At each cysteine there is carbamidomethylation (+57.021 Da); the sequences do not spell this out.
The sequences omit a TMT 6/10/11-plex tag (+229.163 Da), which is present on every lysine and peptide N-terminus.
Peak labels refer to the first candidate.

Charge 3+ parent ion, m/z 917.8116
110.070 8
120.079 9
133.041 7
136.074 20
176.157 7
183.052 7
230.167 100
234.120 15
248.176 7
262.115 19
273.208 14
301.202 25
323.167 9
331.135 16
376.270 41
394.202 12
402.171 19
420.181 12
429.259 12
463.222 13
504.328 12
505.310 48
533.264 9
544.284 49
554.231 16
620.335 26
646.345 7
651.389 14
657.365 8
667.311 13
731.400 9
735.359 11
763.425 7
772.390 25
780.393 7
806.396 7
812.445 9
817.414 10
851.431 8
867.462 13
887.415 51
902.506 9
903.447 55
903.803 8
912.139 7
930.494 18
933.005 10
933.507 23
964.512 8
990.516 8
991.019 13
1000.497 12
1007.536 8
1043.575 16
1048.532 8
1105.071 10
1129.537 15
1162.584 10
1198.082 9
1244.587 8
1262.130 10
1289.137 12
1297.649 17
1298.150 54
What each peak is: 120.079 F immonium, 230.167 tag ion, 273.208 a1, 301.202 b1, 376.270 y1, 429.259 b2, 504.328 y2, 544.284 b3, 651.389 y3, 657.365 b4, 772.390 b5, 867.462 y5, 887.415 b6, 912.139 parent-NH3 3+, 933.005 y14 2+, 933.507 y14 2+ isotope, 990.516 y15 2+, 991.019 y15 2+ isotope, 1000.497 b7, 1129.537 b8
Ranking:
- AQDLDDLENTVATLRSEFQK, high
Calculated mass: 2750.4492 Da; Intensity explained: 43%; Bonds covered: 12 of 19; From protein: Leucine zipper transcription factor-like protein 1 (Lztfl1, Q9JHQ5); Protein positions: 205-224; Species: Mus musculus; Measured neutral mass: 2750.413 Da

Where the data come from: The specimen is from Mus musculus. The sample: run type: fraction series; material: striatum; mixed conditions: vehicle + L-dopa and sitagliptin + L-dopa; fraction: fraction 01. The proteins were cleaved with trypsin. Instrument: Orbitrap Exploris 240; fragmentation: HCD.